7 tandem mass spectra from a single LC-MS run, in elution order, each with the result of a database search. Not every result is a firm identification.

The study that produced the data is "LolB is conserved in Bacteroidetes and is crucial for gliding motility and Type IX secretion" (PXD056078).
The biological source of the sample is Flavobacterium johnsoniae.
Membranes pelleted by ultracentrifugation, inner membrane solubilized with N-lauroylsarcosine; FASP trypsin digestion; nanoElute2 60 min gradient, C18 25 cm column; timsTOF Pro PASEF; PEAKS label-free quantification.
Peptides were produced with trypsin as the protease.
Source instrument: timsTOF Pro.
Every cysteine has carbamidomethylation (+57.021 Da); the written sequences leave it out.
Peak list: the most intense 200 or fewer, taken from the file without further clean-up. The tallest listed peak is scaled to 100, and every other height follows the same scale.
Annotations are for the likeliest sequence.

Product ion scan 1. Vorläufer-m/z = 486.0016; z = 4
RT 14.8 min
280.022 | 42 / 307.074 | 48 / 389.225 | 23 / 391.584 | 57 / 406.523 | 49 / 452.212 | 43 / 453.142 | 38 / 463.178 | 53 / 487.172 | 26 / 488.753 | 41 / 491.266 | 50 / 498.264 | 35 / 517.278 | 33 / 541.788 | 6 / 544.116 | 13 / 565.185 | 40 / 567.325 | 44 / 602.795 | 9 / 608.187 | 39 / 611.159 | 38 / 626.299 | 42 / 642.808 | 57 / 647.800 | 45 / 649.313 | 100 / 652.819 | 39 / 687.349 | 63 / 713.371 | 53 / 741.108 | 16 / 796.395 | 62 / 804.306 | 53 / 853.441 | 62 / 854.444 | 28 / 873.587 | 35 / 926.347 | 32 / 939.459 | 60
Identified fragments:
626.299	y5
853.441	y7 +NI
491.266	y8++ +K
389.225	b3 +M(+15.99)KI
517.278	b4 +Q
647.800	y11-NH3++
854.444	y7 13C
First choice: M(+15.99)KIQINTDKNIEGHQR - 90%
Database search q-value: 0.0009

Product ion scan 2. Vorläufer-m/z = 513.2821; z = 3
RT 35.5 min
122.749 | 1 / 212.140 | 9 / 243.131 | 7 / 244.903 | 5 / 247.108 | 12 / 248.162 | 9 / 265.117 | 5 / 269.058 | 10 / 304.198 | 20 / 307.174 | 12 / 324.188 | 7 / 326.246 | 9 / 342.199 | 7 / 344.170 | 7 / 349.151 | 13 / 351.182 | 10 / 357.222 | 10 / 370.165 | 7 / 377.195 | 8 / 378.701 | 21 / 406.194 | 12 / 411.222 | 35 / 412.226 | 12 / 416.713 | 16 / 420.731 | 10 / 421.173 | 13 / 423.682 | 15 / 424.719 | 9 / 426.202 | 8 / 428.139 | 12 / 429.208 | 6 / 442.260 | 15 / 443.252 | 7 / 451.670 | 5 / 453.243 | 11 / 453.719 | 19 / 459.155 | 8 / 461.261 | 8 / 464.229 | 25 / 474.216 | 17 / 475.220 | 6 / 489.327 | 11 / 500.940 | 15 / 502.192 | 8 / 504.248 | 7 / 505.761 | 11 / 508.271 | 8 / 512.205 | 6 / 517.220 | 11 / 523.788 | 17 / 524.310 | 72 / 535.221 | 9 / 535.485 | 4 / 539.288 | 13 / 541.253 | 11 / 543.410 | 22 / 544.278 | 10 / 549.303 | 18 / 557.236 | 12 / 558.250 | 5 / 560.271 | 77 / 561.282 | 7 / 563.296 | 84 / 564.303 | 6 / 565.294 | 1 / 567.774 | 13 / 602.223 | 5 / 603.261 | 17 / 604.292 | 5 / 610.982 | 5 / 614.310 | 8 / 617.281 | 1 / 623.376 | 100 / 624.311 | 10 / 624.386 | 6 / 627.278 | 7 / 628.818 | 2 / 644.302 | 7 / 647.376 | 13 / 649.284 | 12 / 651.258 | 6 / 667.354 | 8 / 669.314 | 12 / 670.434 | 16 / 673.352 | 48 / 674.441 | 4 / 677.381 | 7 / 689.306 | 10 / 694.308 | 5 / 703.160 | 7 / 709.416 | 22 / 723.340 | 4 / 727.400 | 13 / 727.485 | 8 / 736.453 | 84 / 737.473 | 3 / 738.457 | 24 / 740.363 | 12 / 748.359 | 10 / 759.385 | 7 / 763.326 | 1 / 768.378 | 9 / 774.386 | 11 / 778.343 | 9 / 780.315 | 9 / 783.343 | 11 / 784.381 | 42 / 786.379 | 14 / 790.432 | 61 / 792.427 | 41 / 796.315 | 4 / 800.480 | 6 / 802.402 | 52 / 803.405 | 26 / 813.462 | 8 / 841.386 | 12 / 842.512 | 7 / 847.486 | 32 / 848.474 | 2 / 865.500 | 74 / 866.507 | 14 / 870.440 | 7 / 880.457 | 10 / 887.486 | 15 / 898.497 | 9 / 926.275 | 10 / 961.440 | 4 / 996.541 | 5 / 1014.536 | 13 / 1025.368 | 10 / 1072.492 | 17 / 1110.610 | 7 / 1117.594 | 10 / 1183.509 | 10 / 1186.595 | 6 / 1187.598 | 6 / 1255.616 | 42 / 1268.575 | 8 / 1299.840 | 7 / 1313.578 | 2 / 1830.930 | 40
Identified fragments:
248.162	y2 +TK
411.222	y3 +Y
524.310	y4 +L
623.376	y5 +V
736.453	y6 +L
865.500	y7 +E
560.271	b6
673.352	b7 +L
802.402	b8 +E
1014.536	b10 +LV
847.486	y7-H2O
848.474	y7-NH3
784.381	b8-H2O
996.541	b10-H2O
1110.610	b11-NH3
326.246	int(LVL)
412.226	y3 13C
803.405	b8 13C
866.507	y7 13C
First choice: AKSSGELELVLYTK - 90%
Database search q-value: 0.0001 | Protein: Quinol:cytochrome c oxidoreductase iron-sulfur protein (SAMN05444388_101280, A0A1M5G6W1)

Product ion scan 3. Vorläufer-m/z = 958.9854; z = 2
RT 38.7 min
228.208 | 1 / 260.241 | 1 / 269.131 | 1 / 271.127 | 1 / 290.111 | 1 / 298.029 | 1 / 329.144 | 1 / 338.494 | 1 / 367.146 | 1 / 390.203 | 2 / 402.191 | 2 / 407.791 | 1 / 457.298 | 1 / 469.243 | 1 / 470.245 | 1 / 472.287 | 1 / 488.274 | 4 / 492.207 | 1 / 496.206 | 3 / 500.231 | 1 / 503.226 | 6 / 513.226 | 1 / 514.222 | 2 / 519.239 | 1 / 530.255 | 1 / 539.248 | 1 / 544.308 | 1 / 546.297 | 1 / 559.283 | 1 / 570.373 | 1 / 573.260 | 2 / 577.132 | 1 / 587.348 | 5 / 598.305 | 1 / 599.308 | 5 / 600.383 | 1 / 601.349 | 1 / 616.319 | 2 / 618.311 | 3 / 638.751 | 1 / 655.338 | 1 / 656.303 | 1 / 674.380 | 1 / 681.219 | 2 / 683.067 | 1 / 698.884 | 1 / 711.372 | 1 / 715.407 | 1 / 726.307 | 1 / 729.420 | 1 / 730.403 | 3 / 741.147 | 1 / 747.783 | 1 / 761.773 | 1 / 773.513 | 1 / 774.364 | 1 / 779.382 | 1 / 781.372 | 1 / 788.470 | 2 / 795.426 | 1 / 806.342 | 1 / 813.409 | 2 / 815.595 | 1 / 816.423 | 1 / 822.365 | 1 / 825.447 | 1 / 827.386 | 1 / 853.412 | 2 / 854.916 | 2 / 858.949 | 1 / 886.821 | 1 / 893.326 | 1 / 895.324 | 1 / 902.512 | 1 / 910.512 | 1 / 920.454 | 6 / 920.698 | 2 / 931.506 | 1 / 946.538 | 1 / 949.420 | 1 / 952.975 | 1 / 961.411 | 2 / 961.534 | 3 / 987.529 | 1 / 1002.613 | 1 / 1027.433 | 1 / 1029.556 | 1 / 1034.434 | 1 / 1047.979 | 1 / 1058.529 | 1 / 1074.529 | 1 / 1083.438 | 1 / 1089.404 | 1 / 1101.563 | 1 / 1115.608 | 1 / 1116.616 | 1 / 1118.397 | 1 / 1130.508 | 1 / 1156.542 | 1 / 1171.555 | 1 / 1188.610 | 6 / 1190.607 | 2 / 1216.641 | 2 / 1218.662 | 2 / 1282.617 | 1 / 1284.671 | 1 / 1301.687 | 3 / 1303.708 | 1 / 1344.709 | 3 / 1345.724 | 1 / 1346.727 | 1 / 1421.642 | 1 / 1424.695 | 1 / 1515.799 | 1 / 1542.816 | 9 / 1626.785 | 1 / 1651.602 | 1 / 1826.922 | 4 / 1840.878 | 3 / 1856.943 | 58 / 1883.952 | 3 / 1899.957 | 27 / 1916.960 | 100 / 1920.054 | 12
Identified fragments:
488.274	y4
587.348	y5 +V
715.407	y6 +Q
987.529	y9 +NTG
1101.563	y10 +N
1188.610	y11 +S
1301.687	y12 +L
1515.799	y14 +TL
503.226	b4
616.319	b5 +L
816.423	b7 +LS
1171.555	y11-NH3
1284.671	y12-NH3
698.884	y13-H2O++
598.305	b5-H2O
711.372	b6-H2O
1626.785	b15-NH3
First choice: CIQTLLSNNTGQVVDVR - 90%
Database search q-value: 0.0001 | Protein: 2-C-methyl-D-erythritol 4-phosphate cytidylyltransferase (SAMN05444388_10623, A0A1M5PS02)

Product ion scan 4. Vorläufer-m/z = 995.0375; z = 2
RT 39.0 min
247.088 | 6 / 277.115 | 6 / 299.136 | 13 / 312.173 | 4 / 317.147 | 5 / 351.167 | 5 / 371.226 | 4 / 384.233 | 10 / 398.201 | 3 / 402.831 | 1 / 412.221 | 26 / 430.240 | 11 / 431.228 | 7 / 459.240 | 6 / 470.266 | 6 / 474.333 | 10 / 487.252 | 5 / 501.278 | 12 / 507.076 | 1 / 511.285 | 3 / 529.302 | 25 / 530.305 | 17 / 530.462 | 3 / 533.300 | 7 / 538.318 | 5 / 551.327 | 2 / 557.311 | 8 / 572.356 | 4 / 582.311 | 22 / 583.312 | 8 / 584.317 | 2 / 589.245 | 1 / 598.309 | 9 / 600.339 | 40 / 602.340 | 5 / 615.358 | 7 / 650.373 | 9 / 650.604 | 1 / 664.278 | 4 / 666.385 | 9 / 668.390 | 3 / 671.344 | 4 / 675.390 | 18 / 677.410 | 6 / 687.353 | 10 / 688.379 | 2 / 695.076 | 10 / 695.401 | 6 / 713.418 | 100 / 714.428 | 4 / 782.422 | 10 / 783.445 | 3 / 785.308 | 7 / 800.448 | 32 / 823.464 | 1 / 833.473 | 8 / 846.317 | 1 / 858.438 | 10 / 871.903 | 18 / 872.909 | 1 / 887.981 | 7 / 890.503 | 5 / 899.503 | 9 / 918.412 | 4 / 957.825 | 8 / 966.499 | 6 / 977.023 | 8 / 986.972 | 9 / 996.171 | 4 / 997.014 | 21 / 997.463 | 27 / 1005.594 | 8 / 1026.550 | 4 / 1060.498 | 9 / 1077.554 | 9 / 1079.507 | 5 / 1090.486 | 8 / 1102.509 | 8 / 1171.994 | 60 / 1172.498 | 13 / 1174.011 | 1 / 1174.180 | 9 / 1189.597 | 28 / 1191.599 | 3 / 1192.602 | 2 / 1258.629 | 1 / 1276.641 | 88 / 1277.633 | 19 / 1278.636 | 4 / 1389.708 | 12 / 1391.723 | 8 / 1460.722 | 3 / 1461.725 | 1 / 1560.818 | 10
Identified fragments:
474.333	y4
1189.597	y11
1276.641	y12 +S
1389.708	y13 +I
317.147	b3 +NTT
529.302	b5 +LV
600.339	b6 +A
713.418	b7 +I
800.448	b8 +S
1258.629	y12-H2O
299.136	b3-H2O
412.221	b4-H2O
511.285	b5-H2O
695.401	b7-H2O
530.305	b5 13C
714.428	b7 13C
First choice: NTTLVAISPQSSDNSLTLK - 90%
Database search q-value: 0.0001 | Protein: thioredoxin-dependent peroxiredoxin (SAMN05444388_105230, A0A1M5P4A7)

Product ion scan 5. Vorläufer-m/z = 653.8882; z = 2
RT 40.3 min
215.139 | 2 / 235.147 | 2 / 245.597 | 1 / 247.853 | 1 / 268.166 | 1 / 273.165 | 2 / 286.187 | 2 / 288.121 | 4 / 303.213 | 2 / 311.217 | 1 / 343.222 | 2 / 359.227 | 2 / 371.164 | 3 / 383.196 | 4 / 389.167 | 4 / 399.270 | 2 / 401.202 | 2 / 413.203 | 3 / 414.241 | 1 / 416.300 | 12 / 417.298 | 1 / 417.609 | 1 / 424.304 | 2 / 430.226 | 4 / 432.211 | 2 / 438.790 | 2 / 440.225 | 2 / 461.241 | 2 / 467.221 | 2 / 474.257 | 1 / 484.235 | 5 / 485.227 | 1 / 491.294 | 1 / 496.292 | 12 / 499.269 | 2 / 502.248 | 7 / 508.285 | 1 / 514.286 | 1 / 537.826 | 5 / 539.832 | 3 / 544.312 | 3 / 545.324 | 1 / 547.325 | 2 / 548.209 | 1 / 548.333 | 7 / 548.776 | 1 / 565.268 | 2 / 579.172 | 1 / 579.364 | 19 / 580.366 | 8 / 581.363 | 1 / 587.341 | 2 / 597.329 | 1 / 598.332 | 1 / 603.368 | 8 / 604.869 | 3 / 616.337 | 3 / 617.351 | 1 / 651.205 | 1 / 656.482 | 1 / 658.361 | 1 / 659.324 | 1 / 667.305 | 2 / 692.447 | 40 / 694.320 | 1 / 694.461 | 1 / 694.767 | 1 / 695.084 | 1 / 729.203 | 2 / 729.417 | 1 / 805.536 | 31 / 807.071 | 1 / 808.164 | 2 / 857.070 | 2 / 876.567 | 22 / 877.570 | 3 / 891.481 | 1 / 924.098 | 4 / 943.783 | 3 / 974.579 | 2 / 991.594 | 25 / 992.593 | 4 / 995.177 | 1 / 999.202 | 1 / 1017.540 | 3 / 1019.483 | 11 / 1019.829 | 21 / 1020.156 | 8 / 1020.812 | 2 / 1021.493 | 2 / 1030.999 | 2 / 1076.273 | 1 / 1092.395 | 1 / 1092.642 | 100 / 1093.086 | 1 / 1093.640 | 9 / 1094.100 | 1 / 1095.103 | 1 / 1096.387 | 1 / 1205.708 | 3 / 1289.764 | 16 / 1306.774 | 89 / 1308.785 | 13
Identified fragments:
303.213	y2 +KR
416.300	y3 +L
579.364	y4 +Y
692.447	y5 +L
805.536	y6 +I
876.567	y7 +A
438.790	y7++
991.594	y8 +D
496.292	y8++
1092.642	y9 +T
1205.708	y10 +I
603.368	y10++
215.139	b2 +TI
502.248	b5 +TDA
891.481	b8 +ILY
286.187	y2-NH3
399.270	y3-NH3
974.579	y8-NH3
537.826	y9-H2O++
413.203	b4-H2O
484.235	b5-H2O
597.329	b6-H2O
474.257	a5
1306.774	parent
288.121	int(TDA)
401.202	int(ITDA)
580.366	y4 13C
598.332	b6-H2O 13C
877.570	y7 13C
992.593	y8 13C
1093.640	y9 13C
First choice: TITDAILYLKR - 50% or TITDALLYLKR - 50%

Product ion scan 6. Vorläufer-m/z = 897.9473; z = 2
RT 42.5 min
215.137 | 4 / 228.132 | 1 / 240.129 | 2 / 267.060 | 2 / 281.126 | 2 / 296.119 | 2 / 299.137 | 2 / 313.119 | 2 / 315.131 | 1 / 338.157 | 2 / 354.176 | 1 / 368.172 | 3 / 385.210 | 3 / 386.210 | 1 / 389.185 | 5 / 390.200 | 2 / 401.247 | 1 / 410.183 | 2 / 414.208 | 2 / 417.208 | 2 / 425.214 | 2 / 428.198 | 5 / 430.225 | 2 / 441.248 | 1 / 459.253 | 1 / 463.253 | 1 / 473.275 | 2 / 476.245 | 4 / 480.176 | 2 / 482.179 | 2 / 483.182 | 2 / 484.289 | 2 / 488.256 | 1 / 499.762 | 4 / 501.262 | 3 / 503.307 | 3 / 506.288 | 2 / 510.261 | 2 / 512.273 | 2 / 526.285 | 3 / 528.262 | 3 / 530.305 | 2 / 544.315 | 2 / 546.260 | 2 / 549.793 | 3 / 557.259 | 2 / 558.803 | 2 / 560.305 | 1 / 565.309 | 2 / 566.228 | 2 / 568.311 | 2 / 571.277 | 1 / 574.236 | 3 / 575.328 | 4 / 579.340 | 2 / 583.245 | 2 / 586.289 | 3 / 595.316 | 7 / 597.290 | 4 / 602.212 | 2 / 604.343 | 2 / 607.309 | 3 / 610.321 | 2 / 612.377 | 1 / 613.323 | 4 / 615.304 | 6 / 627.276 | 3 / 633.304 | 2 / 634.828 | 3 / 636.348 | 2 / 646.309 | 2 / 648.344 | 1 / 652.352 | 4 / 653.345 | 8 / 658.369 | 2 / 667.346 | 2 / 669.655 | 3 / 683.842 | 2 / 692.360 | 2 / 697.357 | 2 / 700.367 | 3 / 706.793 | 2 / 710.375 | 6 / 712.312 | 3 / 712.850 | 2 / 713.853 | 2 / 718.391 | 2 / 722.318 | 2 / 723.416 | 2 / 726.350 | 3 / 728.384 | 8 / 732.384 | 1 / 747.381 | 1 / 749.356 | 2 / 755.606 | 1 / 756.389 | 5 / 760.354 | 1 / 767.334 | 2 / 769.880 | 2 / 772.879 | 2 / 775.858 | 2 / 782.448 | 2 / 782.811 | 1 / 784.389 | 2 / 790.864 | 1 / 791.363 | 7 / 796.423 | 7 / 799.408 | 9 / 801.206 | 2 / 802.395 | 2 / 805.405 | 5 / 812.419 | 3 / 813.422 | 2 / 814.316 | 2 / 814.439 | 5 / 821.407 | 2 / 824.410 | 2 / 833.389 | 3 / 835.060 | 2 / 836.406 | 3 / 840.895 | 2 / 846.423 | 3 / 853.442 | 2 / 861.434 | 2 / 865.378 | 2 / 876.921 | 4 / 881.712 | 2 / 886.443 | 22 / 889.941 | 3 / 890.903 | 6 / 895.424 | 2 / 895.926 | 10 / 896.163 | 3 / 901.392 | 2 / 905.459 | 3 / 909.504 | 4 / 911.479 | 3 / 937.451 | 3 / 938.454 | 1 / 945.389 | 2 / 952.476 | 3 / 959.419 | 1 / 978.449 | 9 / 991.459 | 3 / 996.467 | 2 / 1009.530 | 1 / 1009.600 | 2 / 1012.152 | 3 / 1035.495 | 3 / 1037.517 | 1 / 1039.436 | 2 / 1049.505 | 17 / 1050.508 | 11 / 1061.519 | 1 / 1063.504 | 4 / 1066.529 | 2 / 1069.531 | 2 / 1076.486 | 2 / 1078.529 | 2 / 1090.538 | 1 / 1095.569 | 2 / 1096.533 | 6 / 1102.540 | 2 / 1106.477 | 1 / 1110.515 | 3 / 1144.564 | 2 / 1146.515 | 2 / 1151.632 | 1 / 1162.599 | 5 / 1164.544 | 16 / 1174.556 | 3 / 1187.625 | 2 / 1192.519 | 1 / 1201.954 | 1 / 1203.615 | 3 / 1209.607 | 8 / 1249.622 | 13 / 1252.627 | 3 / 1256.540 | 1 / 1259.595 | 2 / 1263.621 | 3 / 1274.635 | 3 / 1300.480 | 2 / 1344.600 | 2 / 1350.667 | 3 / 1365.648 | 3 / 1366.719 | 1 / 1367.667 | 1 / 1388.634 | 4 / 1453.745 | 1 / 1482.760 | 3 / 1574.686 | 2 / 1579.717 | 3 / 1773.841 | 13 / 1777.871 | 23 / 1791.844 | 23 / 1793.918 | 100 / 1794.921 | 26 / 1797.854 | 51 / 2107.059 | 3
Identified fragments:
575.328	y4
833.389	y6 +EE
1035.495	y8 +TT
1164.544	y9 +E
1263.621	y10 +V
790.864	y13++ +SET
215.137	b2 +TI
861.434	b8
1146.515	y9-H2O
613.323	b6-H2O
1388.634	b12-H2O
First choice: TISETVETTEEWIEK - 90%
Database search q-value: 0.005 | Protein: Beta-ketoacyl-[acyl-carrier-protein] synthase III (fabH, A0A1M5MY96)

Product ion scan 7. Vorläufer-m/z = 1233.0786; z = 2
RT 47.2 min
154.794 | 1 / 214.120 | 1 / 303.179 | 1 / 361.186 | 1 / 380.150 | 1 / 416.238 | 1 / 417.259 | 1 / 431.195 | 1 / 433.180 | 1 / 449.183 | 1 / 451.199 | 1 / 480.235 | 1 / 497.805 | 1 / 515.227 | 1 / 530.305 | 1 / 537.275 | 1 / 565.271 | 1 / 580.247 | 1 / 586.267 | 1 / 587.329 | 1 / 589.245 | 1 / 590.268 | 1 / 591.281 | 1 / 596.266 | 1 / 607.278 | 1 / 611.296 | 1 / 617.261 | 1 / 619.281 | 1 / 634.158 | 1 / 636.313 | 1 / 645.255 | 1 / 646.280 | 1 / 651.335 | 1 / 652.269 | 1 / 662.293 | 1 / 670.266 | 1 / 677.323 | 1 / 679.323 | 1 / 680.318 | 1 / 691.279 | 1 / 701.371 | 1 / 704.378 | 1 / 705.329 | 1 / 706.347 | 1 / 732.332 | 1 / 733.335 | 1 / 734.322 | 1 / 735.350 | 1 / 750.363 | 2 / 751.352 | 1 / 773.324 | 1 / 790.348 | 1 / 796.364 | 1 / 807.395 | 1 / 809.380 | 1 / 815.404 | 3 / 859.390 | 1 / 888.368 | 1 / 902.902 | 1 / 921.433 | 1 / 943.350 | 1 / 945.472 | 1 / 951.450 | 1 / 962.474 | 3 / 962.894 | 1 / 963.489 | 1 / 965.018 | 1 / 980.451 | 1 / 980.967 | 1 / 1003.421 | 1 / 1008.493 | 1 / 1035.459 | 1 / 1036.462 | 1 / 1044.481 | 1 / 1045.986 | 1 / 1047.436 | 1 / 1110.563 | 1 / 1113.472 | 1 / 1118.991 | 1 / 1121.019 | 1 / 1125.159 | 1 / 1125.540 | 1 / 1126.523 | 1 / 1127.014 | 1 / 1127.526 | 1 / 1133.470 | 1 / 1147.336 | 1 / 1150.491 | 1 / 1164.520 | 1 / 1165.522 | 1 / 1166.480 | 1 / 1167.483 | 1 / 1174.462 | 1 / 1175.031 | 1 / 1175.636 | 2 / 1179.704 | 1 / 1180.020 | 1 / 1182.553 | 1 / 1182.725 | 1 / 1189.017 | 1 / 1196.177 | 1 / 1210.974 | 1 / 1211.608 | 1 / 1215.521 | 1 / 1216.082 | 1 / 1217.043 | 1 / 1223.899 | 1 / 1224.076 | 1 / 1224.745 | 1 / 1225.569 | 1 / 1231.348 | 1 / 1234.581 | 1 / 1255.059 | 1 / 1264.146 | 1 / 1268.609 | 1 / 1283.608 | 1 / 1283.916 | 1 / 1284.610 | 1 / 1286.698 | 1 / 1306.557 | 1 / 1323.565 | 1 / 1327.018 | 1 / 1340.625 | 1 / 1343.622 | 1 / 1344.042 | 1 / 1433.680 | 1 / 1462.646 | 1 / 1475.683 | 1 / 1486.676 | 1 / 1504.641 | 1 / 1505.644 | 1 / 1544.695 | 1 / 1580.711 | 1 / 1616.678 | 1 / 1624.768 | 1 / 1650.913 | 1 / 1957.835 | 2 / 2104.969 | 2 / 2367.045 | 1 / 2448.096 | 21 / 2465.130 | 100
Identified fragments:
303.179	y2 +QR
530.305	y4 +NI
587.329	y5 +G
701.371	y6 +N
815.404	y7 +N
962.474	y8 +F
1125.540	y9 +Y
1283.608	y11 +GT
1544.695	y13 +NF
2104.969	y19
1126.523	y20++ +F
214.120	b2 +VN
361.186	b3 +F
565.271	b5 +FG
679.323	b6 +N
750.363	b7 +A
921.433	b9 +GN
1035.459	b10 +N
1044.481	y19-NH3++
1175.031	y21-NH3++
662.293	b6-NH3
732.332	b7-H2O
790.348	b8-NH3
1164.520	b11-H2O
1165.522	b11-NH3
1323.565	b13-NH3
1224.076	parent-H2O++
2465.130	parent
733.335	b7-H2O 13C
1036.462	b10 13C
1284.610	y11 13C
First choice: VNFFGNAGNNFGTYFNNGNIQR - 90%
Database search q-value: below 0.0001 | Protein: Outer membrane receptor for ferrienterochelin and colicins (SAMN05444388_103236, A0A1M5KW87)